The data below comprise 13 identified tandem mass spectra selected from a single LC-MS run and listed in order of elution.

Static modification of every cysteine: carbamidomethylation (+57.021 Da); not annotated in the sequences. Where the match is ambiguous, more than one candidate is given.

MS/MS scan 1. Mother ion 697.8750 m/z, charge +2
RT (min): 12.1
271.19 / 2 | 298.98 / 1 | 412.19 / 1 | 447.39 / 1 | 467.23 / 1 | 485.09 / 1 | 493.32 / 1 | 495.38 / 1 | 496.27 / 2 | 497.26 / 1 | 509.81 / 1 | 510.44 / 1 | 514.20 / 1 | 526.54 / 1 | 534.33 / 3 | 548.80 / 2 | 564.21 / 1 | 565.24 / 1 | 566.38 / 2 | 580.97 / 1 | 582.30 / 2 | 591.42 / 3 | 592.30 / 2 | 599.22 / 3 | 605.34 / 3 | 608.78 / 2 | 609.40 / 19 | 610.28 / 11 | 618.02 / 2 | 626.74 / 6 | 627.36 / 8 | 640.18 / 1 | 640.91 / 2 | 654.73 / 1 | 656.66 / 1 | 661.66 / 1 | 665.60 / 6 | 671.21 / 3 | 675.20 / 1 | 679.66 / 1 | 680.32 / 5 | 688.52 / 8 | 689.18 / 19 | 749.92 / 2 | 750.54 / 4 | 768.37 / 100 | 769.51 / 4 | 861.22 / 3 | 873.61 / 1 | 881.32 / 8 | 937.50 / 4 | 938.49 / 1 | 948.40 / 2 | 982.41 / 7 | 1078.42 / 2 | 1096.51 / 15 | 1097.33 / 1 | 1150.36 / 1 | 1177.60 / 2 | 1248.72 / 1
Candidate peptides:
- AAGVNTIPHSTGAAK: 99%
Monoisotopic mass: 1393.7314 Da; Mass error: +2.9 ppm; Explained intensity: 61%; Observed mass: 1393.735 Da
Matched peaks: b6-H2O+ 496.27, y6+ 534.33, y11++ 548.80, a7+ 599.22, b7-H2O+ 609.40, y13++ 626.74, b7+ 627.36, y7+ 671.21, y8+ 768.37, y8+ iso1 769.51, b9+ 861.22, y9+ 881.32, y10+ 982.41, y11+ 1096.51, y11+ iso1 1097.33

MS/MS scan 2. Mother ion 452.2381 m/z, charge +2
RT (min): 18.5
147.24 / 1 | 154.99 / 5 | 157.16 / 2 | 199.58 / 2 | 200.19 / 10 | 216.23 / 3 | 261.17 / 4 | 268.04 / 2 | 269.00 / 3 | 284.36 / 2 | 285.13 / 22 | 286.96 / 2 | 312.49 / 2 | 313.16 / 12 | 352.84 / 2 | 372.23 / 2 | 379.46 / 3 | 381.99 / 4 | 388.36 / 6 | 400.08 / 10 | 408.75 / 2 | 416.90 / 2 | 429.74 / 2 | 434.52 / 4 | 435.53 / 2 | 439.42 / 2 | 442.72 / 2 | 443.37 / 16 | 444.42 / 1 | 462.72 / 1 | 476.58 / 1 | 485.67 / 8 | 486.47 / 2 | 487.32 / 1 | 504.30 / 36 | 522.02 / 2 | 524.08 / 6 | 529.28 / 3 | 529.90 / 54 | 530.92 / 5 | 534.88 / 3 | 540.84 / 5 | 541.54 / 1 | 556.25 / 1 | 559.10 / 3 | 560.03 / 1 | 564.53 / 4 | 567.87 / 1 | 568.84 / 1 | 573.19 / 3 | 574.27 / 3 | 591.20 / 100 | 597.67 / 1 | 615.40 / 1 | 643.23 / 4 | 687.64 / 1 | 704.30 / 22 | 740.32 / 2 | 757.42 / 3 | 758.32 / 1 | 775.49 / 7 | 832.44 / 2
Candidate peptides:
- AGAISGWNK: 99%
Monoisotopic mass: 902.4610 Da; Mass error: +0.7 ppm; Explained intensity: 61%; Observed mass: 902.462 Da
Matched peaks: b3+ 200.19, y2+ 261.17, a4+ 285.13, b4+ 313.16, y6++ 352.84, y7++ 388.36, b5+ 400.08, precursor-H2O++ 443.37, y4+ 504.30, y5-H2O+ 573.19, y5-NH3+ 574.27, y5+ 591.20, b7+ 643.23, y6+ 704.30, y7+ 775.49

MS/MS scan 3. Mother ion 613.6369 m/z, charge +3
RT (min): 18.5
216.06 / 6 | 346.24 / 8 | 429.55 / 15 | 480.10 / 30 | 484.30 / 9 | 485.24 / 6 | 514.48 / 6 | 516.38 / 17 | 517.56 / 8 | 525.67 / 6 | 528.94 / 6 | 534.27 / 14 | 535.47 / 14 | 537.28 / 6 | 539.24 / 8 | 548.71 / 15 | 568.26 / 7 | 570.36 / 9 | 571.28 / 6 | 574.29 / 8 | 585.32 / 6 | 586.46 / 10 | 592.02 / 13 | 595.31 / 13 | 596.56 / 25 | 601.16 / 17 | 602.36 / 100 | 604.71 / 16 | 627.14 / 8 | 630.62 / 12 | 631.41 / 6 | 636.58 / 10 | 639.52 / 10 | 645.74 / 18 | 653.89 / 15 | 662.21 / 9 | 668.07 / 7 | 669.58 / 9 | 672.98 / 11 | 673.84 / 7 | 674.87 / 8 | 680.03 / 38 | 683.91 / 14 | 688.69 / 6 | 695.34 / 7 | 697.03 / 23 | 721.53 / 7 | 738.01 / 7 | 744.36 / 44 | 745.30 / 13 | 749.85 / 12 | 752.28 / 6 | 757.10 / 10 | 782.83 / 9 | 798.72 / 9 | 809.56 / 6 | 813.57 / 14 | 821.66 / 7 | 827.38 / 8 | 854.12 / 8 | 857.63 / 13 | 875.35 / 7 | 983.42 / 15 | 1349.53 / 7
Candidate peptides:
- SKDGYTDSQLNNAVAGAK: 99%
Monoisotopic mass: 1837.8806 Da; Mass error: +4.5 ppm; Explained intensity: 25%; Observed mass: 1837.889 Da
Matched peaks: b2+ 216.06, y4+ 346.24, y9++ 429.55, y6+ 516.38, b5-NH3+ 534.27, b10-H2O++ 539.24, b10++ 548.71, b11-H2O++ 596.56, y7+ 630.62, b12++ 662.21, y8+ 744.36, y8+ iso1 745.30, b15++ 782.83, y9+ 857.63

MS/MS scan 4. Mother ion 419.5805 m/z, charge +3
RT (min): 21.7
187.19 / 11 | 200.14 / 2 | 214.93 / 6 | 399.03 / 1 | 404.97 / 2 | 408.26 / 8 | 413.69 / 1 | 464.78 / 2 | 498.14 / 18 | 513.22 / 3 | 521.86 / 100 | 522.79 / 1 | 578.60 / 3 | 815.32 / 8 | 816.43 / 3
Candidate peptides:
- TINIPGVKTGEK: 90%
Monoisotopic mass: 1255.7136 Da; Mass error: +4.8 ppm; Explained intensity: 83%; Observed mass: 1255.720 Da
Matched peaks: a2+ 187.19, b2+ 214.93, y8++ 408.26, y9++ 464.78, y10++ 521.86, y11++ 578.60, y8+ 815.32, y8+ iso1 816.43

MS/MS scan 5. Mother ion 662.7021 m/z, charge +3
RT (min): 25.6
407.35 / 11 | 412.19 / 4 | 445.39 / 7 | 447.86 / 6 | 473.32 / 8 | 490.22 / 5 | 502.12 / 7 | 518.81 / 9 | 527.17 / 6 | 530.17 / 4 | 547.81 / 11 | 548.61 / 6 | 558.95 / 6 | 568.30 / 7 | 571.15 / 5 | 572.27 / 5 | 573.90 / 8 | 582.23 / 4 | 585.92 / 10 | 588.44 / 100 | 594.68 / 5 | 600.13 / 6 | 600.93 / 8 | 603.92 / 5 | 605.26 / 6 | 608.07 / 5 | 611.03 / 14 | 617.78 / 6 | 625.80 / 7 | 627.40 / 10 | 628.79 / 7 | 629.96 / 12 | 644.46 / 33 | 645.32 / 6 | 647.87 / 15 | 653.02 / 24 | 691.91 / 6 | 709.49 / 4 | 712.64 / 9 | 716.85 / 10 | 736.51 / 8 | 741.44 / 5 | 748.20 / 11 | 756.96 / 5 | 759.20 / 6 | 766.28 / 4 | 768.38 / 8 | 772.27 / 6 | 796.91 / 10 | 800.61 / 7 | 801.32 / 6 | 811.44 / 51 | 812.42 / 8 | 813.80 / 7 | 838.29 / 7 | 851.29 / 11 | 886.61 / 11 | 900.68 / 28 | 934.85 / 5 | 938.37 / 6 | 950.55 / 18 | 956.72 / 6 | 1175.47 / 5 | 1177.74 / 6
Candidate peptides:
- TLGKQALVPQVDGLTSGSSK: 90%
Monoisotopic mass: 1985.0793 Da; Mass error: +2.6 ppm; Explained intensity: 34%; Observed mass: 1985.084 Da
Matched peaks: b10++ 518.81, y12++ 588.44, b7+ 712.64, y8+ 736.51, b8+ 811.44, b8+ iso1 812.42, y9+ 851.29, y18++ 886.61, y10+ 950.55

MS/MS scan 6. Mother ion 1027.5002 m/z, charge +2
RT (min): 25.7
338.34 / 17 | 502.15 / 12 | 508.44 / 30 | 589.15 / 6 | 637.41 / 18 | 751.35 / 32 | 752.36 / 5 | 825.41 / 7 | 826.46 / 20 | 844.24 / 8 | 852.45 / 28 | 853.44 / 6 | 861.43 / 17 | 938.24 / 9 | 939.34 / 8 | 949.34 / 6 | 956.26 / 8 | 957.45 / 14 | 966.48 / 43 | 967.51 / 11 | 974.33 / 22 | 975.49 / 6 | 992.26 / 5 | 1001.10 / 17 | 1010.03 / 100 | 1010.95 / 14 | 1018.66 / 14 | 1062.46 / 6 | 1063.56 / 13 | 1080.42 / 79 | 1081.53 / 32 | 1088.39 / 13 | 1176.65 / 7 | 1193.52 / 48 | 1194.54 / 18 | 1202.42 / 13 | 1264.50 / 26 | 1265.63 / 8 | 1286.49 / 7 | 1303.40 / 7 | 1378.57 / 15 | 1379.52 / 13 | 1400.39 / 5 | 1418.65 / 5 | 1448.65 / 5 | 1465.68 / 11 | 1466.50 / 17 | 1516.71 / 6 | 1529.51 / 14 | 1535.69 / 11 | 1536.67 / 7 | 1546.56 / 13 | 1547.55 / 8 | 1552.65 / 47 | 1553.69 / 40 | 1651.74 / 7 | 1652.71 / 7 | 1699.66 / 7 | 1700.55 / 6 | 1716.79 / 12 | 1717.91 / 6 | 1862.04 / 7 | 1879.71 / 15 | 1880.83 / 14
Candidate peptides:
- STDVVSSNALNNTNEGLYR: 99%
Monoisotopic mass: 2052.9712 Da; Mass error: +7.1 ppm; Explained intensity: 81%; Observed mass: 2052.986 Da
Matched peaks: y2+ 338.34, b5+ 502.15, y4+ 508.44, b6+ 589.15, y5+ 637.41, y6+ 751.35, y6+ iso1 752.36, y15++ 826.46, b9-NH3+ 844.24, y7+ 852.45, y7+ iso1 853.44, b9+ 861.43, y8-NH3+ 949.34, b10-H2O+ 956.26, b10-NH3+ 957.45, y8+ 966.48, y8+ iso1 967.51, b10+ 974.33, b10+ iso1 975.49, precursor-H2O++ 1018.66, y9-H2O+ 1062.46, y9-NH3+ 1063.56, y9+ 1080.42, y9+ iso1 1081.53, b11+ 1088.39, y10-NH3+ 1176.65, y10+ 1193.52, y10+ iso1 1194.54, b12+ 1202.42, y11+ 1264.50, y11+ iso1 1265.63, b13-NH3+ 1286.49, b13+ 1303.40, y12+ 1378.57, y12+ iso1 1379.52, b14-NH3+ 1400.39, y13-NH3+ 1448.65, y13+ 1465.68, b15-NH3+ 1529.51, y14-NH3+ 1535.69, y14-NH3+ iso1 1536.67, b15+ 1546.56, b15+ iso1 1547.55, y14+ 1552.65, y14+ iso1 1553.69, y15+ 1651.74, y15+ iso1 1652.71, b17-NH3+ 1699.66, b17-NH3+ iso1 1700.55, b17+ 1716.79, b17+ iso1 1717.91, b18+ 1879.71, b18+ iso1 1880.83

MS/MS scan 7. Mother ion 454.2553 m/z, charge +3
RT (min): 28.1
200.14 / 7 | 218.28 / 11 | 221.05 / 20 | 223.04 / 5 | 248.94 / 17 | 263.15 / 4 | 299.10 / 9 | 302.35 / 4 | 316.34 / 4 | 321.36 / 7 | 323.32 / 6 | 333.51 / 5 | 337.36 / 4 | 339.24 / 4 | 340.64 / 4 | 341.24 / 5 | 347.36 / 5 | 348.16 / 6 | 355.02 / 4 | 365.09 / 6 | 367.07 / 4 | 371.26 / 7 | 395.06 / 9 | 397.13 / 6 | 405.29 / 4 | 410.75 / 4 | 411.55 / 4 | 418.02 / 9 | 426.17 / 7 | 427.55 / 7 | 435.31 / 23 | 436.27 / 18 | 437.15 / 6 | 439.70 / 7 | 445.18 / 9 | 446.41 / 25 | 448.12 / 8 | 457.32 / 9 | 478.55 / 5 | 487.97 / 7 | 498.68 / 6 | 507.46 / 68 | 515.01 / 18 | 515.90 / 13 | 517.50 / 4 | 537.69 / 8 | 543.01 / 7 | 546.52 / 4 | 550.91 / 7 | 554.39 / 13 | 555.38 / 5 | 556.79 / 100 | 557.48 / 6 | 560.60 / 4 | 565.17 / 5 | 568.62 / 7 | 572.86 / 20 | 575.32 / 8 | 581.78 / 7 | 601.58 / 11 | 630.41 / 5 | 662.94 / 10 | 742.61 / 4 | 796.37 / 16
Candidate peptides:
- TFVPQDLVKDAK: 99%
Monoisotopic mass: 1359.7398 Da; Mass error: +3.1 ppm; Explained intensity: 41%; Observed mass: 1359.744 Da
Matched peaks: y2+ 218.28, a2+ 221.05, b2+ 248.94, b3+ 348.16, y7++ 395.06, b4+ 445.18, precursor-H2O+++ 448.12, y9++ 507.46, b9++ 515.01, y10++ 556.79, y11++ 630.41

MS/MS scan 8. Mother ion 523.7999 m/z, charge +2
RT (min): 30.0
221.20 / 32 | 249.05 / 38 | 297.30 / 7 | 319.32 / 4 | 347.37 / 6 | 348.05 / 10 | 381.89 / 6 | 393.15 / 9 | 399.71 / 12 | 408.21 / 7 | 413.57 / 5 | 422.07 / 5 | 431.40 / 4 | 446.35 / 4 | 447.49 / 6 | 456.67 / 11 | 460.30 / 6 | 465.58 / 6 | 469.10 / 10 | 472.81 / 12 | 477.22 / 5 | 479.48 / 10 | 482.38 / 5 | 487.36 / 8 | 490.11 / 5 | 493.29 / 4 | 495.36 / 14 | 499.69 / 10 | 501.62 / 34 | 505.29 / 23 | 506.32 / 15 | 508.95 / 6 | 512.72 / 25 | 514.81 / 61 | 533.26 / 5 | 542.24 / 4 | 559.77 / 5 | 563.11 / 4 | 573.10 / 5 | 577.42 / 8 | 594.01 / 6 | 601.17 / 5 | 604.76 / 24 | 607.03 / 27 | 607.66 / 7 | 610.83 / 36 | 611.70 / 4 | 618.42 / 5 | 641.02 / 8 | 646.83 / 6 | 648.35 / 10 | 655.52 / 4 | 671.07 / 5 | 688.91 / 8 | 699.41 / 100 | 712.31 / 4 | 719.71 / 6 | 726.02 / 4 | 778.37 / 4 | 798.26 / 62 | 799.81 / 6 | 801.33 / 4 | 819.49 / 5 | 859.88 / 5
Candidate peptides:
- TFVPQDLVK: 90%
Monoisotopic mass: 1045.5808 Da; Mass error: +4.2 ppm; Explained intensity: 40%; Observed mass: 1045.585 Da
Matched peaks: a2+ 221.20, b2+ 249.05, b3+ 348.05, y7++ 399.71, precursor-H2O++ 514.81, b5+ 573.10, y6+ 699.41, y7+ 798.26, b7+ 801.33

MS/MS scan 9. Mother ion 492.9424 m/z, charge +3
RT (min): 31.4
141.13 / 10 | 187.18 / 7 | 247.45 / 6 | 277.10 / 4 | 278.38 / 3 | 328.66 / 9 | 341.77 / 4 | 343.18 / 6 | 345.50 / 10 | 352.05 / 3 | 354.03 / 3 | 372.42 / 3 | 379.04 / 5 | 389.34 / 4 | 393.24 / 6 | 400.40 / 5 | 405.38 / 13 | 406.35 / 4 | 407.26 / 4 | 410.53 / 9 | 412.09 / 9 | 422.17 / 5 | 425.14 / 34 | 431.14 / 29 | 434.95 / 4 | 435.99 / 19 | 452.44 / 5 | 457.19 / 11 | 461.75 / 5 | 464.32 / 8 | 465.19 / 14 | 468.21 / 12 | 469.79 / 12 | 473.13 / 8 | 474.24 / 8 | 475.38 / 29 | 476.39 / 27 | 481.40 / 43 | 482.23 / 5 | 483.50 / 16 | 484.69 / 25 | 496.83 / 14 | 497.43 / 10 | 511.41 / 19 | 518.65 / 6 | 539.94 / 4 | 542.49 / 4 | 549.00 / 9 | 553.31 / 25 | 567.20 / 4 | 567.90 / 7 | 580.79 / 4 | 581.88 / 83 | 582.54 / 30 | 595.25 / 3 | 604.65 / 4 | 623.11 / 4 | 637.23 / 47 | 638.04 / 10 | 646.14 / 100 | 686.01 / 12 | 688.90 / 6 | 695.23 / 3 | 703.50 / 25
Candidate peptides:
- ADQGIGAIFITKDK: 99%
Monoisotopic mass: 1475.7984 Da; Mass error: +4.7 ppm; Explained intensity: 34%; Observed mass: 1475.805 Da
Matched peaks: b2+ 187.18, y12+++ 431.14, y8++ or b5-NH3+ 468.21, y9++ 496.83, y10++ 553.31, y11++ 581.88, y12++ 646.14, y13++ 703.50

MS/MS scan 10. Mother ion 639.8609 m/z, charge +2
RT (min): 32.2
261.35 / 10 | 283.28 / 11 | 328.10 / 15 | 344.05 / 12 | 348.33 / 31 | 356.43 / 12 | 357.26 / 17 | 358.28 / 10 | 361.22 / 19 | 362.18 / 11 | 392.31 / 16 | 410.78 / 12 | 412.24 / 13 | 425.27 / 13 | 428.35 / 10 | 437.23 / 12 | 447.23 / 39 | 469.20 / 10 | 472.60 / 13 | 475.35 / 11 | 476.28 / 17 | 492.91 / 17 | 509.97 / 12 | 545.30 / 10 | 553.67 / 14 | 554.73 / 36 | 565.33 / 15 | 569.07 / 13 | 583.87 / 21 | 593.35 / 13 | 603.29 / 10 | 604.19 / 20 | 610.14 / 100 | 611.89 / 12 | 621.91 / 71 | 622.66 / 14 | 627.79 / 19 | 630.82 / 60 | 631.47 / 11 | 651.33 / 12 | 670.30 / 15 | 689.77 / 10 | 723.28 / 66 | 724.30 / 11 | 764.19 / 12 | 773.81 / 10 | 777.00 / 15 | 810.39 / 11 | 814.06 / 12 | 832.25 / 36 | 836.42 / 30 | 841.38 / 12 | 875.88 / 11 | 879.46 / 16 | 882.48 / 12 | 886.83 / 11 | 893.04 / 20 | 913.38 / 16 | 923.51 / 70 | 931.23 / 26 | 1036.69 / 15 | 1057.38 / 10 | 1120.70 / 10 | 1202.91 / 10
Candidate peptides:
- AGGGLSLIYVSNK: 99%
Monoisotopic mass: 1277.6980 Da; Mass error: +7.3 ppm; Explained intensity: 40%; Observed mass: 1277.707 Da
Matched peaks: a5+ 328.10, y3+ 348.33, y4+ 447.23, y5+ 610.14, precursor-H2O++ 630.82, b8-H2O+ 651.33, y6+ 723.28, y6+ iso1 724.30, b9+ 832.25, y7+ 836.42, b10-H2O+ 913.38, y8+ 923.51, y9+ 1036.69

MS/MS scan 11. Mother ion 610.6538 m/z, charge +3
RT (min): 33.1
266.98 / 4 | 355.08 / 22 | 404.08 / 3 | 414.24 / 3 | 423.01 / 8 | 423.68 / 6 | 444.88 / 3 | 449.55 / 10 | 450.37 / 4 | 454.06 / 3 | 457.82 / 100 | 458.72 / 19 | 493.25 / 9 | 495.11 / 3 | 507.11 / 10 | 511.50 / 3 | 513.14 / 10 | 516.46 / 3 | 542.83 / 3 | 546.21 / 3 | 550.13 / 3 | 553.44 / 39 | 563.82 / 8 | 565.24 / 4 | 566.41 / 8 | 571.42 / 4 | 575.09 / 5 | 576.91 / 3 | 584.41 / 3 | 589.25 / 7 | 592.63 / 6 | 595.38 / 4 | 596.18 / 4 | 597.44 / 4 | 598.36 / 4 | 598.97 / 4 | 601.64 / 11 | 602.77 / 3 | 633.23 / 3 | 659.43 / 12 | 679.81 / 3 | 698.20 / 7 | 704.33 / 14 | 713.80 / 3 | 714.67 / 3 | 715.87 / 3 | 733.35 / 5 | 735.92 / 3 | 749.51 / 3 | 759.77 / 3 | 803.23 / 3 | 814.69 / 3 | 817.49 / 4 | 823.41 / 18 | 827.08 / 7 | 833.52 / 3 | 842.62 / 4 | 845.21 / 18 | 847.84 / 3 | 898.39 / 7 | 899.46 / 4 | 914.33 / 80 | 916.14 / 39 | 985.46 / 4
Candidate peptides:
- IASAGIANFAPLDEQNAK: 99%
Monoisotopic mass: 1828.9319 Da; Mass error: +4.2 ppm; Explained intensity: 59%; Observed mass: 1828.940 Da
Matched peaks: b9++ 423.01, b10-H2O++ 449.55, y8++ 457.82, y9++ 493.25, b6-H2O+ 495.11, b11++ 507.11, b6+ 513.14, y10++ or b7-H2O+ 566.41, y5+ 589.25, y12++ 659.43, b8+ 698.20, y6+ 704.33, y13++ 715.87, y16++ 823.41, b9+ 845.21, y8+ 914.33, b10+ 916.14, y9+ 985.46

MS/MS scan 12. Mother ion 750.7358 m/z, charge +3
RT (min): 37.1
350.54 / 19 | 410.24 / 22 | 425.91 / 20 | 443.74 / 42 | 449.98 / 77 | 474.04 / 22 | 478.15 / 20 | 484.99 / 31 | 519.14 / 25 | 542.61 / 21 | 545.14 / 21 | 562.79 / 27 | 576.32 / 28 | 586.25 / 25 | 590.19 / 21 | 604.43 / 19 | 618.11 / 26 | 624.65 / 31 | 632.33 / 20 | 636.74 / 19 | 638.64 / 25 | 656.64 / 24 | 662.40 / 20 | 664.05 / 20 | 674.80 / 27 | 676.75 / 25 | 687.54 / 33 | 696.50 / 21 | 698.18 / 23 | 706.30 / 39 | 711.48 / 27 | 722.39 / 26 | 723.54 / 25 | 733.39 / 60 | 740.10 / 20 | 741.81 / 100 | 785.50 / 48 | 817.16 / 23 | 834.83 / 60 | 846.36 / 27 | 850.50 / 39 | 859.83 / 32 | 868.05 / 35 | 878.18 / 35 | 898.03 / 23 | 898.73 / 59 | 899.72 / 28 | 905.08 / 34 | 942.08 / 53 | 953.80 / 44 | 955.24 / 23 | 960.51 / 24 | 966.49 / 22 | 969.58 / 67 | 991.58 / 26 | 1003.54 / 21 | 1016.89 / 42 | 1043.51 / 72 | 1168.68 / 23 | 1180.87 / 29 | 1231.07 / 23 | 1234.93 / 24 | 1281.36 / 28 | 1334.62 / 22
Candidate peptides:
- LAQFDSYNQTLAPAIVQATAK: 90%
Monoisotopic mass: 2249.1692 Da; Mass error: +7.3 ppm; Explained intensity: 25%; Observed mass: 2249.186 Da
Matched peaks: y9++ 449.98, b11-H2O++ 632.33, y13++ 656.64, b6+ 662.40, b12++ 676.75, y9+ 898.73, y9+ iso1 899.72, b18++ 966.49, y10+ or y18++ 969.58, b19++ 1016.89, b20-H2O++ 1043.51, b10+ 1168.68, b12-H2O+ 1334.62

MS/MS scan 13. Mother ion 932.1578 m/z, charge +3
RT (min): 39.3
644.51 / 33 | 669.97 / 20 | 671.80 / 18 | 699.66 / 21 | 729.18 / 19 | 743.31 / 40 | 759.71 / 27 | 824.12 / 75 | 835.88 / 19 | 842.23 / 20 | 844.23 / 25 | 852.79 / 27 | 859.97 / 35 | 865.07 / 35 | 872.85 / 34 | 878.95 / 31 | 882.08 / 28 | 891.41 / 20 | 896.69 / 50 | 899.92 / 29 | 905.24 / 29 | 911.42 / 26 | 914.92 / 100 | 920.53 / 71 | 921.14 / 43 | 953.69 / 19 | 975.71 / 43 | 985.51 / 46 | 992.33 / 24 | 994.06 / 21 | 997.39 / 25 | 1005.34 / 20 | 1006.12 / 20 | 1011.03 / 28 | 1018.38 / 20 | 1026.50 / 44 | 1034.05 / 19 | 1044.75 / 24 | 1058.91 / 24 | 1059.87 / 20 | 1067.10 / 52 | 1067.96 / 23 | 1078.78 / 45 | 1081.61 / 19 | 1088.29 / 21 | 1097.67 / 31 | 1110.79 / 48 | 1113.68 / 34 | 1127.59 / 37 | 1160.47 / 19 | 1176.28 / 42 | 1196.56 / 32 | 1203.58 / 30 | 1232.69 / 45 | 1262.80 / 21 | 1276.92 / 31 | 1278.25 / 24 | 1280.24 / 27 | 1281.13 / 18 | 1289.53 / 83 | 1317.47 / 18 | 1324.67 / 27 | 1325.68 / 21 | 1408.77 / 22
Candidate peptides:
- QIFWVTAHVPTQSWQNQVNAQIAK: 99%
Monoisotopic mass: 2793.4351 Da; Mass error: +5.9 ppm; Explained intensity: 24%; Observed mass: 2793.452 Da
Matched peaks: y6+ 644.51, y7+ 743.31, b16-H2O++ 953.69, y9+ 985.51, b17++ 1026.50, y20++ 1110.79, y10+ 1113.68, y21++ 1203.58, b21++ 1232.69, b22-H2O++ 1280.24, b22++ 1289.53, b23++ or y23-H2O++ 1324.67, b12+ 1408.77

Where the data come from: Species: Lactiplantibacillus plantarum WCFS1. Lactobacillus plantarum WCFS1 wild type and its lgt (prolipoprotein diacylglyceryl transferase) deletion mutant were compared by proteomics of culture supernatant proteins. The aim was to see how loss of lipoprotein acylation changes the secreted proteins, including release of lipoproteins. Experimental condition: strain: WCFS1; material: culture supernatant proteins; medium: chemically defined medium; extract: TCA precipitation, SDS-PAGE gel slices; genotype: lgt deletion mutant; fraction: gel slice 5. Digestion enzyme: trypsin. Setup: LTQ Orbitrap, CID. Fragment tolerance: 0.5 m/z.